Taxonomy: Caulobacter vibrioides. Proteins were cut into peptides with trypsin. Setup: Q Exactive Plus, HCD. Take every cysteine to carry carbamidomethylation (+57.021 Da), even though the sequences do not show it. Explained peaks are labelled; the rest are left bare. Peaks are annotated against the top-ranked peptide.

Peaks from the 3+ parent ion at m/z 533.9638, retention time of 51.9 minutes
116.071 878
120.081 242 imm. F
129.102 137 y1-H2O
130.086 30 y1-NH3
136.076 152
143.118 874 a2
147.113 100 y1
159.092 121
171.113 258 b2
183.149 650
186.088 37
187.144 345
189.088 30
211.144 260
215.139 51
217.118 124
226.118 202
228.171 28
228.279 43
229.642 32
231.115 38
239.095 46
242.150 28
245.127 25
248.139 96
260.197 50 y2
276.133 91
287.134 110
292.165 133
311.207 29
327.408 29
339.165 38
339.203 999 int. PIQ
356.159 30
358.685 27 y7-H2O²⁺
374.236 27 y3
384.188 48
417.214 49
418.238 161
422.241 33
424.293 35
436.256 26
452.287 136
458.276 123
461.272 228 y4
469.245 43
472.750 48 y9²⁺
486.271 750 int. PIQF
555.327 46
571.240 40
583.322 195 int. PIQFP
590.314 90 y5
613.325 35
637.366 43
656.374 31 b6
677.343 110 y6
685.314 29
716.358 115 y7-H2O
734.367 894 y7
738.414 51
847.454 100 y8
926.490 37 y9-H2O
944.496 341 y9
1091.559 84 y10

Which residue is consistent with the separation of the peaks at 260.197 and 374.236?
The spacing comes out at 114.039. That corresponds to asparagine (N), residue mass 114.043.

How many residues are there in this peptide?
Number of residues: 15.

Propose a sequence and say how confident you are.
AVPIQFPIGSESNLK
Probability correct: 0.99
Lower-ranked matches: none

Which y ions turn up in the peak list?
y1, y2, y3, y4, y5, y6, y7, y8, y9 and y10.

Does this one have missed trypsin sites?
No site was missed.

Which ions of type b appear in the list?
b2 and b6.

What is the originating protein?
Elongation factor G (fusA, B8H414), residues 159 to 173.